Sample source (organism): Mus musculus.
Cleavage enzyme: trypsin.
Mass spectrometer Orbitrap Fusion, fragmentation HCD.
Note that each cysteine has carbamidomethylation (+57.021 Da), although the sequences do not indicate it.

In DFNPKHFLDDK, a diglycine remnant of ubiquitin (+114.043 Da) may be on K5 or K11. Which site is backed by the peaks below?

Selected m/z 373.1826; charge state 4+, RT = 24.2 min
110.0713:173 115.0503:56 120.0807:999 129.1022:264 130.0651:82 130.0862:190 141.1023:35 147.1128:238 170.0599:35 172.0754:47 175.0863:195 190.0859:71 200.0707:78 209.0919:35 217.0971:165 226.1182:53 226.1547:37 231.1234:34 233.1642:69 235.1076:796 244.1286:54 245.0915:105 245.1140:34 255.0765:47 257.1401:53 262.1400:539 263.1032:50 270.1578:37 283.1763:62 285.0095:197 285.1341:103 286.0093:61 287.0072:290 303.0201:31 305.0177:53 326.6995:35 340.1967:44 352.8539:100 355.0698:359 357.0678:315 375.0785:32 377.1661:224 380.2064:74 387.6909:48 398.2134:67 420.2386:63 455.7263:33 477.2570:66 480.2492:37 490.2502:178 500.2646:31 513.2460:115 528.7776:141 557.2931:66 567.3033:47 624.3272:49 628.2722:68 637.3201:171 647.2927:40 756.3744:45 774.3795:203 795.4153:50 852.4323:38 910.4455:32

Answer: K5 (DFNPK[GG]HFLDDK). The site that agrees with y1 at 147.1128, y2 at 262.1400 and y3 at 377.1661 is K5 and not K11.

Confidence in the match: almost certain
Explained peaks: y1 at 147.1128 | y2 at 262.1400 | y3 at 377.1661 | y4 at 490.2502 | y5 at 637.3201 | y6 at 774.3795 | y6++ at 387.6909 | y8++ at 557.2931 | b2 at 263.1032 | b6+++ at 285.1341 | y1-H2O at 129.1022 | y1-NH3 at 130.0862 | y2-H2O at 244.1286 | y2-NH3 at 245.1140 | y6-H2O at 756.3744 | b2-H2O at 245.0915 | a2 at 235.1076 | internal PK[GG] at 340.1967 | internal K[GG]H at 380.2064 | internal PK[GG]H at 477.2570 | internal HFLD at 513.2460 | internal PK[GG]HF at 624.3272 | internal PK[GG]HFLD at 852.4323 | immonium H at 110.0713 | immonium F at 120.0807